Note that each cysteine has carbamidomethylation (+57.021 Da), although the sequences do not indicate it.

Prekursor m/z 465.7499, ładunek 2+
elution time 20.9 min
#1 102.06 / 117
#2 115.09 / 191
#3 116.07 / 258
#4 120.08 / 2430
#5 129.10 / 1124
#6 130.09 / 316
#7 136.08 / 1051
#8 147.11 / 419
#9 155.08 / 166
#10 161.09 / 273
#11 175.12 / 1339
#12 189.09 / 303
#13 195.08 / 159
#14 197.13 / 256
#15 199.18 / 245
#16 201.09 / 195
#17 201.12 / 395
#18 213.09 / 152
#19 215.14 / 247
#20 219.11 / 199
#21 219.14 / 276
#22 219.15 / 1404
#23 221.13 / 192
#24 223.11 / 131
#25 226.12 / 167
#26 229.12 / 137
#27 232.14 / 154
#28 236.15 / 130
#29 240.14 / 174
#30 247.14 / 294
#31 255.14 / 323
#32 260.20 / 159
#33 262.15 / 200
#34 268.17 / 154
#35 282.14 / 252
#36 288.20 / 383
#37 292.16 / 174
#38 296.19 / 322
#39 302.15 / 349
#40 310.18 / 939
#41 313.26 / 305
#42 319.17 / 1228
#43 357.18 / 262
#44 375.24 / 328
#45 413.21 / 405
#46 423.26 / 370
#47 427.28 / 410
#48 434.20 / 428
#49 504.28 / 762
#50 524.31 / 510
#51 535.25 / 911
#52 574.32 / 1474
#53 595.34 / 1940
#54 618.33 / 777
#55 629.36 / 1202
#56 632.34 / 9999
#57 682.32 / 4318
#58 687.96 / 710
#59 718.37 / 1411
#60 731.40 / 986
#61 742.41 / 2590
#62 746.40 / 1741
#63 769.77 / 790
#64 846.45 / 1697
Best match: STFATIYK (confident)
Formula: C44H67N9O13
Calculated monoisotopic mass: 929.4858 Da
Precursor error: -0.6 ppm
Intensity explained: 24%
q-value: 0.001
Source protein: Uncharacterized protein (CHLRE_01g017050v5, A0A2K3E5T9)
Position in protein: 245-252
Protein's organism: Chlamydomonas reinhardtii
Neutral mass: 929.485 Da
Matched peaks:
- 147.11: y1
- 310.18: y2
- 423.26: y3
- 524.31: y4
- 595.34: y5
- 742.41: y6
- 189.09: b2
- 129.10: y1-H2O
- 130.09: y1-NH3
- 292.16: y2-H2O
- 161.09: a2
- 120.08: imm F
- 136.08: imm Y

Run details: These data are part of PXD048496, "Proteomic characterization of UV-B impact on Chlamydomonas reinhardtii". The sample was obtained from Chlamydomonas reinhardtii. Conditions of this sample: material: cells, membrane-enriched pellet; treatment: control (UV-B blocked); time: 16 h; medium: High Salt Medium. The peptides come from proteins digested with trypsin. Instrument = Q Exactive HF.